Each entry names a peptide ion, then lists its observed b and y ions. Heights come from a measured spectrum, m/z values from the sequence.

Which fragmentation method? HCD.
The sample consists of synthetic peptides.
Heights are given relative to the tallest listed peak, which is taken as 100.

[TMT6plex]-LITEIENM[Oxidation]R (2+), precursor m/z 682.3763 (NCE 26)
- (175.119 36) [y(1)]
- (322.154 4) [y(2)]
- (343.254 100) [b(1)]
- (436.197 53) [y(3)]
- (456.338 65) [b(2)]
- (557.386 20) [b(3)]
- (565.240 7) [y(4)]
- (678.324 36) [y(5)]
- (686.429 72) [b(4)]
- (799.513 42) [b(5)]
- (807.367 11) [y(6)]
- (908.414 42) [y(7)]
- (928.555 76) [b(6)]
- (1021.498 47) [y(8)]
- (1042.598 22) [b(7)]
- (1189.634 10) [b(8)]

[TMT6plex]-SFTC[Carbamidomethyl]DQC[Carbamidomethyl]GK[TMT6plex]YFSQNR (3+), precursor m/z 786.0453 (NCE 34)
- (175.119 50) [y(1)]
- (317.202 50) [b(1)]
- (464.271 33) [b(2)]
- (504.252 17) [y(4)]
- (565.318 17) [b(3)]
- (651.321 17) [y(5)]
- (758.880 100) [y(10)(2+)]
- (771.876 17) [b(9)(2+)]
- (814.384 17) [y(6)]
- (840.376 100) [b(5)]
- (1091.509 17) [b(14)(2+)]

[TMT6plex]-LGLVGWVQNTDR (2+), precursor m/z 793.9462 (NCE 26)
- (175.119 100) [y(1)]
- (290.146 4) [y(2)]
- (343.254 53) [b(1)]
- (391.194 5) [y(3)]
- (400.276 17) [b(2)]
- (505.237 9) [y(4)]
- (513.360 53) [b(3)]
- (612.428 62) [b(4)]
- (633.295 9) [y(5)]
- (669.450 18) [b(5)]
- (732.363 15) [y(6)]
- (855.529 26) [b(6)]
- (918.443 13) [y(7)]
- (954.597 29) [b(7)]
- (975.464 65) [y(8)]
- (1074.533 39) [y(9)]
- (1082.656 15) [b(8)]
- (1187.617 11) [y(10)]
- (1196.699 7) [b(9)]
- (1244.638 50) [y(11)]
- (1297.747 3) [b(10)]
- (1412.774 71) [b(11)]

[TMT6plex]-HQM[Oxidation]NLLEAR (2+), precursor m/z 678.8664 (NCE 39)
- (175.119 64) [y(1)]
- (246.156 100) [y(2)]
- (367.229 44) [b(1)]
- (375.199 6) [y(3)]
- (378.687 21) [b(4)(2+)]
- (435.229 15) [b(5)(2+)]
- (488.283 6) [y(4)]
- (495.288 24) [b(2)]
- (601.367 9) [y(5)]
- (715.410 11) [y(6)]
- (756.366 5) [b(4)]
- (869.450 5) [b(5)]
- (990.504 5) [y(8)]

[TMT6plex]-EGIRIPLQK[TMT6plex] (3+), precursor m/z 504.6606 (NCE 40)
- (252.671 2) [y(2)(2+)]
- (309.213 2) [y(3)(2+)]
- (343.213 100) [b(4)(2+)]
- (357.739 17) [y(4)(2+)]
- (359.213 24) [b(1)]
- (376.276 58) [y(1)]
- (399.755 4) [b(5)(2+)]
- (414.281 2) [y(5)(2+)]
- (416.234 38) [b(2)]
- (448.282 4) [b(6)(2+)]
- (492.332 3) [y(6)(2+)]
- (504.334 84) [y(2)]
- (504.824 6) [b(7)(2+)]
- (529.318 34) [b(3)]
- (548.874 2) [y(7)(2+)]
- (568.853 10) [b(8)(2+)]
- (577.385 33) [y(8)(2+)]
- (617.418 31) [y(3)]
- (685.419 5) [b(4)]
- (714.471 73) [y(4)]
- (798.503 2) [b(5)]
- (827.555 10) [y(5)]
- (1008.640 2) [b(7)]
- (1136.699 3) [b(8)]

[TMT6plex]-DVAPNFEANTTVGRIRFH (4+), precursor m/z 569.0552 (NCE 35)
- (156.077 48) [y(1)]
- (303.145 2) [y(2)]
- (345.197 14) [b(1)]
- (442.764 2) [y(7)(2+)]
- (444.266 33) [b(2)]
- (515.303 100) [b(3)]
- (543.812 7) [y(9)(2+)]
- (572.330 2) [y(4)]
- (600.833 19) [y(10)(2+)]
- (612.355 1) [b(4)]
- (636.352 54) [y(11)(2+)]
- (700.873 27) [y(12)(2+)]
- (726.398 29) [b(5)]
- (774.408 17) [y(13)(2+)]
- (831.429 8) [y(14)(2+)]
- (873.467 2) [b(6)]
- (879.955 1) [y(15)(2+)]

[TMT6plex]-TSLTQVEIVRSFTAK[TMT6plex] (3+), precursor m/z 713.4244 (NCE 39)
- (331.218 45) [b(1)]
- (376.276 100) [y(1)]
- (418.250 37) [b(2)]
- (447.313 29) [y(2)]
- (469.785 6) [y(6)(2+)]
- (519.319 5) [y(7)(2+)]
- (531.334 40) [b(3)]
- (548.361 47) [y(3)]
- (575.861 46) [y(8)(2+)]
- (632.382 30) [b(4)]
- (640.382 6) [y(9)(2+)]
- (678.906 17) [b(10)(2+)]
- (695.429 31) [y(4)]
- (722.422 6) [b(11)(2+)]
- (753.946 10) [y(11)(2+)]
- (760.440 69) [b(5)]
- (782.461 60) [y(5)]
- (804.470 26) [y(12)(2+)]
- (846.480 7) [b(13)(2+)]
- (859.509 32) [b(6)]
- (861.012 18) [y(13)(2+)]
- (881.999 10) [b(14)(2+)]
- (904.528 31) [y(14)(2+)]
- (988.551 53) [b(7)]
- (1101.635 16) [b(8)]
- (1200.704 8) [b(9)]

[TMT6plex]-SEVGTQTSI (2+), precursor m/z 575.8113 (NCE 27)
- (132.102 18) [y(1)]
- (219.134 80) [y(2)]
- (320.182 28) [y(3)]
- (446.245 12) [b(2)]
- (448.240 9) [y(4)]
- (545.313 31) [b(3)]
- (549.288 14) [y(5)]
- (602.335 42) [b(4)]
- (703.382 66) [b(5)]
- (831.441 100) [b(6)]
- (932.489 67) [b(7)]
- (1019.521 9) [b(8)]

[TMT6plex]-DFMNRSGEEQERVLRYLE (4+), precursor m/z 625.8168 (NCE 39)
- (148.060 43) [y(1)]
- (261.145 20) [y(2)]
- (345.197 100) [b(1)]
- (447.229 22) [b(5)(2+)]
- (474.785 20) [y(7)(2+)]
- (492.266 85) [b(2)]
- (570.269 43) [b(12)(3+)]
- (580.309 15) [y(4)]
- (583.777 60) [b(8)(2+)]
- (603.336 38) [y(9)(2+)]
- (623.306 35) [b(3)]
- (640.986 15) [b(14)(3+)]
- (648.298 58) [b(9)(2+)]
- (667.857 22) [y(10)(2+)]
- (693.393 27) [y(5)]
- (712.327 25) [b(10)(2+)]
- (719.357 50) [y(17)(3+)]
- (732.378 70) [y(11)(2+)]
- (737.349 20) [b(4)]
- (760.889 30) [y(12)(2+)]
- (776.849 22) [b(11)(2+)]
- (792.461 32) [y(6)]
- (804.405 52) [y(13)(2+)]

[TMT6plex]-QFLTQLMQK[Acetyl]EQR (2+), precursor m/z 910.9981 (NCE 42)
- (175.119 78) [y(1)]
- (303.178 47) [y(2)]
- (358.229 100) [b(1)]
- (432.220 5) [y(3)]
- (505.297 49) [b(2)]
- (602.326 8) [y(4)]
- (618.381 28) [b(3)]
- (719.429 16) [b(4)]
- (730.384 5) [y(5)]
- (847.488 24) [b(5)]
- (861.425 9) [y(6)]
- (960.572 13) [b(6)]
- (974.509 7) [y(7)]
- (1091.612 4) [b(7)]
- (1102.567 6) [y(8)]
- (1203.615 10) [y(9)]
- (1219.671 3) [b(8)]
- (1316.699 5) [y(10)]
- (1463.767 9) [y(11)]

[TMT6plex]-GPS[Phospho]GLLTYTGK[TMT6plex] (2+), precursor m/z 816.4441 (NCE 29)
- (287.192 96) [b(1)]
- (376.276 75) [y(1)]
- (384.244 12) [b(2)]
- (433.297 72) [y(2)]
- (534.345 57) [y(3)]
- (551.243 20) [b(3)]
- (673.352 7) [y(10)(2+)]
- (697.408 60) [y(4)]
- (721.348 28) [b(5)]
- (798.456 100) [y(5)]
- (834.432 19) [b(6)]
- (911.540 57) [y(6)]
- (1024.624 9) [y(7)]
- (1081.646 87) [y(8)]